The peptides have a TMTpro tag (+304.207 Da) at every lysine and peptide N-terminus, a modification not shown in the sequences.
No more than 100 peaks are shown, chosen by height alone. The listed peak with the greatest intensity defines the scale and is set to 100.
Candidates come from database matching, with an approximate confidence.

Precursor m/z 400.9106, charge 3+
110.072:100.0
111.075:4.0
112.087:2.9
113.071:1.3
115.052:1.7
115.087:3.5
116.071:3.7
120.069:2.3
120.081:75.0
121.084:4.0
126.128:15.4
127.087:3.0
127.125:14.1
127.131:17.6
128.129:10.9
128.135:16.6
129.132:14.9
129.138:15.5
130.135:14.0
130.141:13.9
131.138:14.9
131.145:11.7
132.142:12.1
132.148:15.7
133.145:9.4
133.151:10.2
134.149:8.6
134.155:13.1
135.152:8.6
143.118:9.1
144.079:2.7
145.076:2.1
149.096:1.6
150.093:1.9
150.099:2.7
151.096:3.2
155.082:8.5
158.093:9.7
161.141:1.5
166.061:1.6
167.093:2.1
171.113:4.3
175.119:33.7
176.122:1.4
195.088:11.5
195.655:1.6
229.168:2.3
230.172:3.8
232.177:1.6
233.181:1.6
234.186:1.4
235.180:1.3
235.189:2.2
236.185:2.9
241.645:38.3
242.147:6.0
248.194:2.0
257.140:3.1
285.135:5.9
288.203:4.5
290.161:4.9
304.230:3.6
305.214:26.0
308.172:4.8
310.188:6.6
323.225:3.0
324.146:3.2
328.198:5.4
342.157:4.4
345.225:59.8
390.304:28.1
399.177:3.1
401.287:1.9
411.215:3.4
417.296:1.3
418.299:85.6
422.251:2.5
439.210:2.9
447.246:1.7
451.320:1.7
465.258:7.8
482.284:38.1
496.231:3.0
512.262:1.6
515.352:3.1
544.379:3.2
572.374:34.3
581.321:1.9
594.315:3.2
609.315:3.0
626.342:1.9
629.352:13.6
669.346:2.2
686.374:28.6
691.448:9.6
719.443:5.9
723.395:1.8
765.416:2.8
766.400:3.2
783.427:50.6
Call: LPGFHGLR [0.99]
Calculated monoisotopic mass: 1199.7100 Da; Precursor mass error: +0.0 ppm; Share of listed intensity explained: 91%; Bonds covered: 7 of 7; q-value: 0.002; Protein's organism: Homo sapiens; Observed mass: 1199.710 Da; Order taken from the database: none
Fragment ions: 110.07 is Imm-H; 418.30 is b1; 120.08 is Imm-F; 345.23 is y3; 783.43 is y7; 241.65 is y4(2+); 482.28 is y4; 572.37 is b3; 175.12 is y1; 686.37 is y6; 390.30 is a1; 305.21 is tag ion; 127.13 is tag reporter; 128.14 is tag reporter; 132.15 is tag reporter; 129.14 is tag reporter; 126.13 is tag reporter; 129.13 is tag reporter; 131.14 is tag reporter; 127.13 is tag reporter; 130.14 is tag reporter; 130.14 is tag reporter; 629.35 is y5; 134.16 is tag reporter; 132.14 is tag reporter; 131.15 is tag reporter; 195.09 is int(HG); 128.13 is tag reporter; 133.15 is tag reporter; 158.09 is y1-NH3; 691.45 is a4; 133.15 is tag reporter; 143.12 is int(GL-CO); 134.15 is tag reporter; 135.15 is tag reporter; 155.08 is int(PG); 465.26 is y4-NH3; 242.15 is y4(2+) iso1; 719.44 is b4; 285.14 is int(FH); 328.20 is y3-NH3; 308.17 is int(HGL); 288.20 is y2; 342.16 is int(GFH); 171.11 is int(GL); 111.08 is Imm-H iso1; 121.08 is Imm-F iso1; 544.38 is a3; 766.40 is y7-NH3; 257.14 is int(FH-CO); 515.35 is b2; 399.18 is int(GFHG); 496.23 is int(PGFHG); 609.32 is int(PGFHGL); 127.09 is int(PG-CO); 439.21 is int(PGFH); 112.09 is Imm-R-NH3; 669.35 is y6-NH3; 167.09 is int(HG-CO); 176.12 is y1 iso1

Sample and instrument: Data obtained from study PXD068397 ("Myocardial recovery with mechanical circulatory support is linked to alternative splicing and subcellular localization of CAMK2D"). Sample: Homo sapiens. For digestion, trypsin was used. The data come from Q Exactive HF-X. Multiply charged fragments may be listed at their singly charged m/z, since the data were charge-deconvoluted.